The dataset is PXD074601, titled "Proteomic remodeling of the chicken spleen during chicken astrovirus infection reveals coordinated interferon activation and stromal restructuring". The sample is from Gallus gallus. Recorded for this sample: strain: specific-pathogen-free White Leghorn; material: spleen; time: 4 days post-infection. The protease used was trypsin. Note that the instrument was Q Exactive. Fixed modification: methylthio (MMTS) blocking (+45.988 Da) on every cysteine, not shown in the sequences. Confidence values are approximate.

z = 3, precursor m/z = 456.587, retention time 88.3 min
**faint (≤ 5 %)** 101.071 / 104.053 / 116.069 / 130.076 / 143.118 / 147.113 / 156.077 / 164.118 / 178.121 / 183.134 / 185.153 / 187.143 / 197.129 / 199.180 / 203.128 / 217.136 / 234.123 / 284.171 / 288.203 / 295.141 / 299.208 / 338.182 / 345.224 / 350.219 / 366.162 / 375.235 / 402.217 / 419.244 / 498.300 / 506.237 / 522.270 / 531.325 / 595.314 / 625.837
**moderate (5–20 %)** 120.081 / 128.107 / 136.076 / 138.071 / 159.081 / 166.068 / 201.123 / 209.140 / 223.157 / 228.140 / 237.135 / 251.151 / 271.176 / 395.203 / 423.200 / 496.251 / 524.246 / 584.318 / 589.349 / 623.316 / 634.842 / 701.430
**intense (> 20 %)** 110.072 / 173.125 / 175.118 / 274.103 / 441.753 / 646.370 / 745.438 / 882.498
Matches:
#1 VTGDLHVGGLMLR 99%
Mods: none | Chemical formula: C59H102N18O17S | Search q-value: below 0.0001 | Taxon: Gallus gallus | Residues whose order the peaks leave open: G3-D4, G9-L10
Explained peaks:
646.37,y6
745.44,y7
110.07,immonium H
441.75,y8(2+)
175.12,y1
882.50,y8
274.10,TGD internal
634.84,y12(2+)
251.15,LH internal
423.20,GDLH internal
201.12,b2
209.14,HV-CO internal
589.35,y5
237.14,HV internal
271.18,y2-NH3
584.32,y11(2+)
623.32,b6
223.16,LH-CO internal
104.05,immonium M
498.30,y9(2+)
625.84,y12-H2O(2+)
288.20,y2
402.22,y3-NH3
419.24,y3
350.22,LHV internal